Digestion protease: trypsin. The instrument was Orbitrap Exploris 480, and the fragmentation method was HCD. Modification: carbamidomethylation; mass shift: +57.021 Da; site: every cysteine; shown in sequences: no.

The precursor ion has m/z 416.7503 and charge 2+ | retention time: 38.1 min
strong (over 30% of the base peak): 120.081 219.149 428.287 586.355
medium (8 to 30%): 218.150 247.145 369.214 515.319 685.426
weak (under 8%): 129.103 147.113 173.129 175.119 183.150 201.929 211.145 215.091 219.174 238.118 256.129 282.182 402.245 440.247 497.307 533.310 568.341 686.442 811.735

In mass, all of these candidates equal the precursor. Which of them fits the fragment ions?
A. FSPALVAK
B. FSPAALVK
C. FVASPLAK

Option C.

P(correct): 99%
Annotation: 120.081 imm F | 129.103 y1-H2O | 147.113 y1 | 183.150 int PL-CO | 211.145 int PL | 218.150 y2 | 219.149 a2 | 238.118 int ASP-H2O | 247.145 b2 | 256.129 int ASP | 282.182 int PLA | 369.214 int ASPL | 428.287 y4 | 497.307 y5-H2O | 515.319 y5 | 568.341 y6-H2O | 586.355 y6 | 685.426 y7